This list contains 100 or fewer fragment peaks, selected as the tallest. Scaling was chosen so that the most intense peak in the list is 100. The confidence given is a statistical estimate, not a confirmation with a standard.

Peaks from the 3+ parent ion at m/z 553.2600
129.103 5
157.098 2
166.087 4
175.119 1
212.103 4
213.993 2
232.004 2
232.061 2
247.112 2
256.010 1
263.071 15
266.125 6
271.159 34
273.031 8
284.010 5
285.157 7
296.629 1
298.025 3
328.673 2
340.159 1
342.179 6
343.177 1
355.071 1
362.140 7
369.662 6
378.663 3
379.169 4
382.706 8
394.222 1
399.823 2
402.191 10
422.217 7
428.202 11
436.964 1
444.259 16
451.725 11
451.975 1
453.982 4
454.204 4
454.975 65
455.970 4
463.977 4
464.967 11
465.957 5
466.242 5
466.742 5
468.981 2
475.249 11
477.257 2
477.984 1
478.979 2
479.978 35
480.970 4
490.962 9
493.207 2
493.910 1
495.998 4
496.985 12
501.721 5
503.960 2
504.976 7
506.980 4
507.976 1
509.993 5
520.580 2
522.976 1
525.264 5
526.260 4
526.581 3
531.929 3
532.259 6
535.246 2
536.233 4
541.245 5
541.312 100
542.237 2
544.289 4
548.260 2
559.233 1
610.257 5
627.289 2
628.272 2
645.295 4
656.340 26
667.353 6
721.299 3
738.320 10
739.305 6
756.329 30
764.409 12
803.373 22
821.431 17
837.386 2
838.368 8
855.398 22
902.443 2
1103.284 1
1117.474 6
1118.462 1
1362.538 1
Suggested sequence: NPNQSSQVM[+15.9949]DPPTAR
Est. probability: 0.98
Elemental formula: C66H108N22O26S
Monoisotopic mass: 1656.7526 Da
Precursor error: +3.4 ppm
Explained intensity: 47%
Cleavages seen: 9 of 14
Protein: TNFAIP3-interacting protein 1 (TNIP1, Q15025)
Location: 607-621
Organism: Homo sapiens
Fragment ions:
- 175.119: y_1
- 444.259: y_4
- 541.312: y_5
- 271.159: y_5 2+
- 656.340: y_6
- 328.673: y_6 2+
- 803.373: y_7
- 402.191: y_7 2+
- 902.443: y_8
- 451.725: y_8 2+
- 212.103: b_2
- 454.204: b_4
- 628.272: b_6
- 756.329: b_7
- 855.398: b_8
- 610.257: b_6-H2O
- 738.320: b_7-H2O
- 739.305: b_7-NH3
- 837.386: b_8-H2O
- 838.368: b_8-NH3
- 531.929: precursor-CH4SO 3+
- 247.112: internal VM[+15.9949]
- 263.071: internal M[+15.9949]D
- 362.140: internal VM[+15.9949]D
- 532.259: precursor-CH4SO 3+ isotope

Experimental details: The sample was taken from Homo sapiens. Protein cleavage by trypsin. The method of fragmentation was HCD.